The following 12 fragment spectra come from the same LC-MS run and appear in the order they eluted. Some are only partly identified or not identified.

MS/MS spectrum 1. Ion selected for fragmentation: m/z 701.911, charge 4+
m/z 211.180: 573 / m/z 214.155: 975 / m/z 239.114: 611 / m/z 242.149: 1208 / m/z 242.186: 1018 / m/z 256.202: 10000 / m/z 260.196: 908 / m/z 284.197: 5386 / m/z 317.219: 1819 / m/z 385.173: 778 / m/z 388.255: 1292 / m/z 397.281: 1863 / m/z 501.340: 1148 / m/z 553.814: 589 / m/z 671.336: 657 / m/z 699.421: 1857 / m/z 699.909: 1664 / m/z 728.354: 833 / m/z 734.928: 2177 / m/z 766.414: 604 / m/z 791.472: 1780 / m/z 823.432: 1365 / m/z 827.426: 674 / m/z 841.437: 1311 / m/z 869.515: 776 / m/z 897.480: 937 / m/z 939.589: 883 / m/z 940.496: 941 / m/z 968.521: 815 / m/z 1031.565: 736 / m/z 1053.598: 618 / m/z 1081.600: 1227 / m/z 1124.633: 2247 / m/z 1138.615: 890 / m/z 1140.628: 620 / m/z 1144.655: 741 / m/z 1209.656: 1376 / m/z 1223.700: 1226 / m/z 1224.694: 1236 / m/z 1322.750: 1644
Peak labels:
260.196  y2 +IK
317.219  y3 +G
388.255  y4 +A
501.340  y5 +L
939.589  y9
734.928  y15^2+
791.472  y16^2+ +I
869.515  y18^2+ +GV
1140.628  y24^2+
284.197  b2 +(cam)-IL
397.281  b3 +L
1124.633  b11
1223.700  b12 +V
242.186  y2-18
553.814  b11-18^2+
256.202  a2
242.149  IAG internal
385.173  PASE internal
1224.694  b12 iso1
Candidate sequences:
1. (cam)-ILLKPASEGTGVIAGGSTRPIVELAGIK 40%

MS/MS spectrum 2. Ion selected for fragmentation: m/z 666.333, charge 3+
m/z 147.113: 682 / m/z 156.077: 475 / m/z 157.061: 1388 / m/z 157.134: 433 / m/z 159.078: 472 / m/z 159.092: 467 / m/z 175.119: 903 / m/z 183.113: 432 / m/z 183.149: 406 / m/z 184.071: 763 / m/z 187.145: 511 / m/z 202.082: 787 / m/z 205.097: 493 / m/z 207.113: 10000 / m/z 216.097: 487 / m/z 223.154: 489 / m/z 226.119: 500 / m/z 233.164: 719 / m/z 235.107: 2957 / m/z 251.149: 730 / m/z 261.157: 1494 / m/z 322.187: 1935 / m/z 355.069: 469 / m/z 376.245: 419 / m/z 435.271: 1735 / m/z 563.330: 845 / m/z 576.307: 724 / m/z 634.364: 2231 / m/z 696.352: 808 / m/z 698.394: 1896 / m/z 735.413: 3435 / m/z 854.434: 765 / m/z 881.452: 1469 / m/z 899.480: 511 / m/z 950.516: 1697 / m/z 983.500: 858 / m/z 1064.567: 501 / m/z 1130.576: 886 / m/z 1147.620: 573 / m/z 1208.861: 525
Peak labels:
175.119  y1 +R
322.187  y2 +F
435.271  y3 +L
563.330  y4 +Q
634.364  y5 +A
735.413  y6 +T
881.452  y15^2+
235.107  b2 +SF
207.113  a2
216.097  SQ internal
223.154  IH-28 internal
233.164  LF-28 internal
251.149  IH internal
261.157  LF internal
Candidate sequences:
1. SFTEIHALM(ox)SQTAQLFR as its M+1 isotope 50%
2. SFTEIHALM(ox)SQTAQIFR as its M+1 isotope 40%
Leucine and isoleucine cannot be told apart here.

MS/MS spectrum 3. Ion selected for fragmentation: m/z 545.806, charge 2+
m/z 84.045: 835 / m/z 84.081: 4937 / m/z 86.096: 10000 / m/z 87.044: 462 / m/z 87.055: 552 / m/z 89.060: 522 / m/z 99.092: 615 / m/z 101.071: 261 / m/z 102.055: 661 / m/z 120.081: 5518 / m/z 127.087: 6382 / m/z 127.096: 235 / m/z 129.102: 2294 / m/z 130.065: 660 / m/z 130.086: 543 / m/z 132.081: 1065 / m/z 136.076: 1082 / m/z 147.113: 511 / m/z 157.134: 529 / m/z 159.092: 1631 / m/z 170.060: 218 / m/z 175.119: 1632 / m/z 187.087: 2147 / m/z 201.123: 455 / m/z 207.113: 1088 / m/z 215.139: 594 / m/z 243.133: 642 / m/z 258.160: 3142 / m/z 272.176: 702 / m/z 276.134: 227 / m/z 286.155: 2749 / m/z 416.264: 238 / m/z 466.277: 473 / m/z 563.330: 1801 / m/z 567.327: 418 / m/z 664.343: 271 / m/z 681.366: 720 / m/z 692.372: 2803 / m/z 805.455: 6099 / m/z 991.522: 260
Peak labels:
175.119  y1 +R
416.264  y3 +QI
563.330  y4 +F
692.372  y5 +E
805.455  y6 +L
286.155  b2 +VW
258.160  a2
215.139  LE-28 internal
243.133  LE internal
276.134  FQ internal
84.045  imm E-18
86.096  imm L/I
101.071  imm Q
102.055  imm E
120.081  imm F
159.092  imm W
Candidate sequences:
1. VWLEFQIR 99%
Molecular formula: C53H79N13O12; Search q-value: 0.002; Peptide ends: one end was not made by the enzyme

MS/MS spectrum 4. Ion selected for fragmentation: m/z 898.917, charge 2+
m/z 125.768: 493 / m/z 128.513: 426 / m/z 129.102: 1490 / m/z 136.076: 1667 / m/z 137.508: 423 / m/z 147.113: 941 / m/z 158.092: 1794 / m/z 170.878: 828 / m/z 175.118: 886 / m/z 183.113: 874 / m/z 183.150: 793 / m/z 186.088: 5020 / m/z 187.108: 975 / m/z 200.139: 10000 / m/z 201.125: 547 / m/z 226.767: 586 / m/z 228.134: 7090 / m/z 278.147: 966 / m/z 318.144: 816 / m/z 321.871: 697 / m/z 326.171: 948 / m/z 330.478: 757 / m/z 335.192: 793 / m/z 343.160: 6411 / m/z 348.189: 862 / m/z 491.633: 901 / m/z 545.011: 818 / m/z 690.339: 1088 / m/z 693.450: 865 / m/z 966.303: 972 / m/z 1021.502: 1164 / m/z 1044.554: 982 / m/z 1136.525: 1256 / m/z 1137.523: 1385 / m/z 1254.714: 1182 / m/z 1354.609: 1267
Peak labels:
147.113  y1 +K
348.189  y3 +SN
690.339  y6 +DNL
1021.502  y9 +SML
1136.525  y10 +D
1354.609  y12 +SM
228.134  b2 +NI
343.160  b3 +D
129.102  y1-18
200.139  a2
183.113  LS-18 internal
187.108  VS internal
201.125  LS internal
1137.523  y10 iso1
Candidate sequences:
1. NIDVSMDSMLDNLSNK as its M+1 isotope 99%
Molecular formula: C72H122N20O29S2; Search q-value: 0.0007

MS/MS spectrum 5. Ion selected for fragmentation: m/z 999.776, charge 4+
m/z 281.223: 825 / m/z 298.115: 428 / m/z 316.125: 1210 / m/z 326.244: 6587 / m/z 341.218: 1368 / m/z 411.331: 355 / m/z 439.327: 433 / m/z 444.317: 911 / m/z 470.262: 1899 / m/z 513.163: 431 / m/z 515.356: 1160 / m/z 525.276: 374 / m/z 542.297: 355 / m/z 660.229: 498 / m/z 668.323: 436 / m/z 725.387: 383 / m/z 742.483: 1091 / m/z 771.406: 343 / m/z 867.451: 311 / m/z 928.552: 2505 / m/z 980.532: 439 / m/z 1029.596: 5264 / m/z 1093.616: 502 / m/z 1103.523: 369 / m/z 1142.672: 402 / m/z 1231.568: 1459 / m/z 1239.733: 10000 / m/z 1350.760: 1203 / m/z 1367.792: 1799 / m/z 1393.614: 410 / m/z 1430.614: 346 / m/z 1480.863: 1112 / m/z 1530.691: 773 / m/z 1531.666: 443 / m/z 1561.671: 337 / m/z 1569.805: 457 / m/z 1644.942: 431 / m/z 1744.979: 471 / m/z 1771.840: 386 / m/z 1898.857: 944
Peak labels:
444.317  y4
515.356  y5 +A
742.483  y7 +NI
326.244  b3 +VIL
439.327  b4 +I
411.331  a4
298.115  NSN-18 internal
316.125  NSN internal
341.218  LIN internal
Candidate sequences:
1. VILINSNPATVM(ox)TDPEFSHQTYIQPITPENIAAIIK as its M+1 isotope 45%
2. VILIN(deam)SNPATVM(ox)TDPEFSHQTYIQPITPENIAAIIK 5%
3. VILINSN(deam)PATVM(ox)TDPEFSHQTYIQPITPENIAAIIK 5%
The extra dalton could be deamidation or an isotope peak.

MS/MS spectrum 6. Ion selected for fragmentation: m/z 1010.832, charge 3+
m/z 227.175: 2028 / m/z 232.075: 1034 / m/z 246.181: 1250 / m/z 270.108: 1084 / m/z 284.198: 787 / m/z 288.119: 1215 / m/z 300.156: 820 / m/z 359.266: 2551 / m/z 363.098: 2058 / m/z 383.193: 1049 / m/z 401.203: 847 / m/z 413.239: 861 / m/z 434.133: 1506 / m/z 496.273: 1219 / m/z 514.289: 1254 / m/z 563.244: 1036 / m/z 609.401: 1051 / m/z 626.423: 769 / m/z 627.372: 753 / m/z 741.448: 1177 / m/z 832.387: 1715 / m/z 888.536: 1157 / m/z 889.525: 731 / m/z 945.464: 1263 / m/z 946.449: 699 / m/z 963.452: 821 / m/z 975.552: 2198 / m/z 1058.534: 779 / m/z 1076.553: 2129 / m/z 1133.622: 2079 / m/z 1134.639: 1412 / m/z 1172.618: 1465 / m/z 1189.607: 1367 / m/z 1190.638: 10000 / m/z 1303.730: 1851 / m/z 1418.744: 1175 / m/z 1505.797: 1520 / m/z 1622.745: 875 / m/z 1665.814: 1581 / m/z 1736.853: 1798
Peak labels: none
Candidate sequences: unassigned

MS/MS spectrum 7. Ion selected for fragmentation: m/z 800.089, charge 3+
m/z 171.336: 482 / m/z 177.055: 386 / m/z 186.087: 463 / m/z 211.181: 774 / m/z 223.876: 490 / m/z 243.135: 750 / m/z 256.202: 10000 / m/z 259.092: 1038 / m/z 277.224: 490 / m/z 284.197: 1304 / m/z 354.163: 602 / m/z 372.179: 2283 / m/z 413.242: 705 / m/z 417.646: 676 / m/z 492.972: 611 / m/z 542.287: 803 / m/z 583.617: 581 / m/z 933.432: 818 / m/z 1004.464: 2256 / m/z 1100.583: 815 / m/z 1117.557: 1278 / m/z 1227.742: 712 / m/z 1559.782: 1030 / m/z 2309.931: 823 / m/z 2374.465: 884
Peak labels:
933.432  y7
1004.464  y8 +A
1117.557  y9 +I
1559.782  y13
284.197  b2 +(cam)-LI
413.242  b3 +E
542.287  b4 +E
256.202  a2
186.087  AN internal
243.135  IE internal
259.092  EE internal
372.179  IEE internal
Candidate sequences:
1. (cam)-LIEELIANSQLIANEEEREK 40%

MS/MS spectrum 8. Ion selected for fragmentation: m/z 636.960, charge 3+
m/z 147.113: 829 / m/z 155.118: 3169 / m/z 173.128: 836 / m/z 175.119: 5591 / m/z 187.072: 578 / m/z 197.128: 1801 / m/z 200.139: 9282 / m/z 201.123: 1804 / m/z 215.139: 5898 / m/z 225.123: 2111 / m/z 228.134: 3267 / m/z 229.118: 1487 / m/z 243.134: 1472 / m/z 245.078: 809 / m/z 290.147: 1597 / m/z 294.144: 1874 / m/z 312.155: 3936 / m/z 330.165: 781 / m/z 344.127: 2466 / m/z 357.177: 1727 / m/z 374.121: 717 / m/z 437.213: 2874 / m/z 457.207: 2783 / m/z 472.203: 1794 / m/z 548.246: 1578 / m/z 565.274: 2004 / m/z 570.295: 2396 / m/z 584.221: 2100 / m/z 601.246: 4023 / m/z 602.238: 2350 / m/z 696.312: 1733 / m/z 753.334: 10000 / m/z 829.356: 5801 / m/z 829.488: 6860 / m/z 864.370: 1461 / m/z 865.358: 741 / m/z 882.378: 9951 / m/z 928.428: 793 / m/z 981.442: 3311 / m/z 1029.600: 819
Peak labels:
175.119  y1 +R
290.147  y2 +D
437.213  y3 +F
565.274  y4 +Q
696.312  y5 +M
753.334  y6 +G
882.378  y7 +E
981.442  y8 +V
228.134  b2 +(cam)-GI
357.177  b3 +E
472.203  b4 +D
601.246  b5 +E
829.356  b7 +LD
928.428  b8 +V
548.246  y4-17
864.370  y7-18
865.358  y7-17
200.139  a2
187.072  EG internal
201.123  LD-28 internal
215.139  IE-28 internal
225.123  IE-18 internal
229.118  LD internal
243.134  IE internal
245.078  ED internal
374.121  EDE internal
Candidate sequences:
1. (cam)-GIEDELDVVEGMQFDR 70%

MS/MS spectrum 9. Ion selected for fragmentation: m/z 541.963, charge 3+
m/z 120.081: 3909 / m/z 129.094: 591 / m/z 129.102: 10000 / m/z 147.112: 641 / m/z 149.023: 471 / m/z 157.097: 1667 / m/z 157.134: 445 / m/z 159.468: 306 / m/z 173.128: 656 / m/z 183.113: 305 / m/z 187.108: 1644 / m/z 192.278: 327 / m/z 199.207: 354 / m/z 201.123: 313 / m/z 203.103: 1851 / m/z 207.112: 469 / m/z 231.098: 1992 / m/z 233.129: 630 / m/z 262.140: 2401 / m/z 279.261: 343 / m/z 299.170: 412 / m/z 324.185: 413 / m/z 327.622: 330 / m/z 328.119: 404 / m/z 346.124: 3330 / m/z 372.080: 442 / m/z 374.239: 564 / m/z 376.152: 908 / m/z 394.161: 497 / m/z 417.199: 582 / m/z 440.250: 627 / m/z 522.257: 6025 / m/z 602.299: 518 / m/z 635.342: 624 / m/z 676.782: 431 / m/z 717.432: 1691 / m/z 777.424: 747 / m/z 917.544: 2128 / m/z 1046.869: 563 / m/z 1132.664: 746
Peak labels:
147.112  y1 +K
262.140  y2 +D
522.257  y4 +PY
635.342  y5 +I
777.424  y7 +AA
201.123  b2 +LS
129.102  y1-18
183.113  b2-18
173.128  a2
299.170  LGGA internal
376.152  PYD internal
120.081  imm F
Candidate sequences:
1. LSFSLGGAIAAIPYDK as its M+1 isotope 85%
Molecular formula: C76H119N17O22; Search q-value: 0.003

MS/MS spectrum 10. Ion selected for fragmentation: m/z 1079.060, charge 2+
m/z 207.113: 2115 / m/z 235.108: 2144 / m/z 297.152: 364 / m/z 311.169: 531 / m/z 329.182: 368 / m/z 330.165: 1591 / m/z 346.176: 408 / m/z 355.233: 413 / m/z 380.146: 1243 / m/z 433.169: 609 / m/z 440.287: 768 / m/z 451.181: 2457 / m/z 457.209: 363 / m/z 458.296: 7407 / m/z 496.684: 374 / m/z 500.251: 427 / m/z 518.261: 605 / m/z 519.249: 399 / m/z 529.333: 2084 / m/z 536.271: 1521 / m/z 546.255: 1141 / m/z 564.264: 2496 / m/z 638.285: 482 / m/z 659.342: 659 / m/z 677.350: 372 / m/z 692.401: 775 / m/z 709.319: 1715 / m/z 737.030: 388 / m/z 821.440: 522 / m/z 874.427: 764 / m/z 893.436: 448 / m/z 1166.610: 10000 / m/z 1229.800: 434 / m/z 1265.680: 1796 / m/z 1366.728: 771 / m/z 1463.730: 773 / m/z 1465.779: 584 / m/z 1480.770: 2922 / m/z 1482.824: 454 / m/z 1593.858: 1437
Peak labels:
458.296  y4
529.333  y5 +A
692.401  y6 +Y
821.440  y7 +Q(deam)
1166.610  y10 +PFT
1265.680  y11 +V
1366.728  y12 +T
1480.770  y13 +N
1593.858  y14 +L
235.108  b2 +AY
451.181  b4 +TD
564.264  b5 +I
677.350  b6 +L
440.287  y4-18
1463.730  y13-17
433.169  b4-18
546.255  b5-18
659.342  b6-18
874.427  b8-18
207.113  a2
536.271  a5
311.169  LNT-18 internal
329.182  LNT internal
330.165  TDI internal
346.176  PFT internal
380.146  YTD internal
638.285  PFTQ(deam)Y internal
709.319  PFTQ(deam)YA internal
Candidate sequences:
1. AYTDILNTVPFTQ(deam)YAPTIK 99%
Molecular formula: C101H153N21O31; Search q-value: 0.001

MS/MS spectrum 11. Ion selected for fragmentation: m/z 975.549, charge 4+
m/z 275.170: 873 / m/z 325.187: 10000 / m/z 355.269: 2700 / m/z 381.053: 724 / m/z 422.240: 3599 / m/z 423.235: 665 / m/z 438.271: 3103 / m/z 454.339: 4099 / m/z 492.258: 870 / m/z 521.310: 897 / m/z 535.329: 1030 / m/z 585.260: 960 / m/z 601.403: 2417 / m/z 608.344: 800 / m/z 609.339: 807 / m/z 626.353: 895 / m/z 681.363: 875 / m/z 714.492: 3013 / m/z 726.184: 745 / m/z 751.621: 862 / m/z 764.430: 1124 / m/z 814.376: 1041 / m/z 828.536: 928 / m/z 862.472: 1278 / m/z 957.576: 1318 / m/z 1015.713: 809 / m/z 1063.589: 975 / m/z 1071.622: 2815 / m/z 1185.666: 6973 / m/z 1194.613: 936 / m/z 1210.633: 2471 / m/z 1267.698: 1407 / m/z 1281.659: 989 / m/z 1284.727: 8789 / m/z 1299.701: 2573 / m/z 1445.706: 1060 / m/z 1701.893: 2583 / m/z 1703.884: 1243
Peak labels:
275.170  y2 +QK
422.240  y3 +F
535.329  y4 +I
764.430  y6 +TQ
1063.589  y9 +EGL
1210.633  y10 +F
1701.893  y14
1299.701  y23^2+
355.269  b3 +KLI
325.187  PVQ internal
438.271  PVQL internal
492.258  PEHK internal
626.353  PVQLTS internal
Candidate sequences:
1. KLIIFLNENNVPVQLTSISAPEHKFEGLTQIFQK as its M+3 isotope 75%
2. KLIIFLNEN(deam)NVPVQLTSISAPEHKFEGLTQIFQK as its M+2 isotope 5%
3. KLIIFLN(deam)ENNVPVQLTSISAPEHKFEGLTQIFQK as its M+2 isotope 5%
The extra dalton could be deamidation or an isotope peak.

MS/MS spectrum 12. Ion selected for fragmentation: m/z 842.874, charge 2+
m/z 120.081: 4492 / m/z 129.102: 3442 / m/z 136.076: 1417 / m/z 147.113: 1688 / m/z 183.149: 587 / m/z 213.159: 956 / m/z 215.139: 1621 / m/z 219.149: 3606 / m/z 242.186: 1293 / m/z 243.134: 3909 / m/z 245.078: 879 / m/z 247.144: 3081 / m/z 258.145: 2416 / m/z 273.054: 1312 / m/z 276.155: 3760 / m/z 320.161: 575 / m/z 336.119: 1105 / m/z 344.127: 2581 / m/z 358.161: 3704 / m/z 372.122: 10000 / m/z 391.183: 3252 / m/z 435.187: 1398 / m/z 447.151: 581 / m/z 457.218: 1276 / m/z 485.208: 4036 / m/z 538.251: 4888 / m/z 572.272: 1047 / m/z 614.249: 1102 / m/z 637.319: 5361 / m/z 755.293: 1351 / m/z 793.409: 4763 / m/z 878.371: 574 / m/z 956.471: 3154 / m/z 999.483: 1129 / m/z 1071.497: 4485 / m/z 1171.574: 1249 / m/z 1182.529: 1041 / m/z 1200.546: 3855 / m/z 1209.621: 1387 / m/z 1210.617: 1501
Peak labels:
147.113  y1 +K
276.155  y2 +E
391.183  y3 +D
538.251  y4 +F
637.319  y5 +V
793.409  y7 +GV
956.471  y8 +Y
1071.497  y9 +D
1200.546  y10 +E
273.054  b2 +C(pyrocam)E
372.122  b3 +V
485.208  b4 +L
614.249  b5 +E
129.102  y1-18
258.145  y2-18
1182.529  y10-18
344.127  a3
213.159  VL internal
215.139  LE-28 internal
219.149  VF-28 internal
243.134  LE internal
245.078  ED internal
247.144  VF internal
320.161  YGV internal
336.119  DYG internal
358.161  LED internal
435.187  DYGV internal
120.081  imm F
136.076  imm Y
Candidate sequences:
1. C(pyrocam)EVLEDYGVVFDEK 75%

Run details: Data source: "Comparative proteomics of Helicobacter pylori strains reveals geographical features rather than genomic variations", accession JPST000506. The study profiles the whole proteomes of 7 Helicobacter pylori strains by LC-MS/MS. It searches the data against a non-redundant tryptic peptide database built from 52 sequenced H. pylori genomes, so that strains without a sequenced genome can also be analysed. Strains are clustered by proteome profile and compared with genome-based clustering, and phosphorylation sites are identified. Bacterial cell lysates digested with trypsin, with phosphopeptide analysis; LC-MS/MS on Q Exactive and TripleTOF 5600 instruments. Digest: trypsin.